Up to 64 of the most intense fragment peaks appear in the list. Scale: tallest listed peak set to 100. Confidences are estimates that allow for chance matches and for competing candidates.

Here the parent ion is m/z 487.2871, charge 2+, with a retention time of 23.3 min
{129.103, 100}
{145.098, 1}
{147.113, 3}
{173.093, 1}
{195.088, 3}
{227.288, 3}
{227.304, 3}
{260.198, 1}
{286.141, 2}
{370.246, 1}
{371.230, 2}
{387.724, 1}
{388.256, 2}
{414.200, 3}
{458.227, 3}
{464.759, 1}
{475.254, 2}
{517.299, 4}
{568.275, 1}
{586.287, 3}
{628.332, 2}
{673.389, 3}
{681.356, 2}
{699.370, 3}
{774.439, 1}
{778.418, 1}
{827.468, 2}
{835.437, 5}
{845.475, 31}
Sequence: KIEVGGDKK (prob. 70%); alternatively LKQSEQIK (prob. 5%)
Annotated peaks for the leading candidate: y1-H2O = 129.10, y1 = 147.11, internal EVG = 286.14, b3 = 371.23, b7-H2O = 681.36, b7 = 699.37, b8 = 827.47, y8 = 845.48

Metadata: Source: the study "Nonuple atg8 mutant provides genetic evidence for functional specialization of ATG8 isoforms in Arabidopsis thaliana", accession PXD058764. The sample was obtained from Arabidopsis thaliana. The sample: strain: Col-0; material: seedlings, 7-day-old; extract: streptavidin pull-down of biotinylated proteins, on-bead trypsin digest. Digested with trypsin. The peptide ions were fragmented by HCD; the mass spectrometer was Orbitrap Exploris 480.